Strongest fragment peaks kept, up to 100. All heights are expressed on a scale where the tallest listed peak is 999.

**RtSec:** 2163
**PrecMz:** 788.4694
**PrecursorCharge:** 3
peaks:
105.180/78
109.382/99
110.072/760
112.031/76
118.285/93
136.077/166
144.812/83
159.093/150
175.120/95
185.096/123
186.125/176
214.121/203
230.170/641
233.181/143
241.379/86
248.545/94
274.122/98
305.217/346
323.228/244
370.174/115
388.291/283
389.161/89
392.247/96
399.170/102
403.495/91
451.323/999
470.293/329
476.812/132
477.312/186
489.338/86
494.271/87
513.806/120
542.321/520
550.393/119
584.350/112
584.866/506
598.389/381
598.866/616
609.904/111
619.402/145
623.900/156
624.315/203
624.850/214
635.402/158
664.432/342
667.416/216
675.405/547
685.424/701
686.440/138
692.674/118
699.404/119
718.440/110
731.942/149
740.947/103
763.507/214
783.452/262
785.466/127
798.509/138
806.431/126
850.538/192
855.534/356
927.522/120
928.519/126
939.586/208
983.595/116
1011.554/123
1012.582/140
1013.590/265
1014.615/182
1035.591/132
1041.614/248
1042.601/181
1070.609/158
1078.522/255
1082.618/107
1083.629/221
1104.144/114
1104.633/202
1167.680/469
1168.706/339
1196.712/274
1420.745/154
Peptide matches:
1. [+304.2071]-SK[+304.2071]DSGLPSQGLSFK[+304.2071] (99%)
PTMs: a TMTpro tag on the N-terminus, a TMTpro tag on K2 and a TMTpro tag on K14; Elemental formula: C87[13C]21H178N20[15N]6O31; Mass error: +7.9 ppm; Precursor neutral mass: 2362.386 Da; Stretches of unproven order: K2-D3
Matched peaks: tag ion (305.22) | int. PSQG (370.17) | b1 (392.25) | y1 (451.32) | b3++ (470.29) | b4++ (513.81) | b5++ (542.32) | y8++ (584.35) | y2 (598.39) | b6++ (598.87) | y3-H2O (667.42) | y3 (685.42) | b10++ (783.45) | y4 (798.51) | y5 (855.53) | b3 (939.59) | y6 (983.60) | y7 (1070.61) | b5 (1083.63) | y8 (1167.68) | b6 (1196.71)

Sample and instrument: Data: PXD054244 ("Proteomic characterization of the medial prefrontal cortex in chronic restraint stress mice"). Species: Mus musculus. Sample conditions: material: medial prefrontal cortex. Proteolysis was carried out with trypsin. Recorded on Orbitrap Fusion Lumos.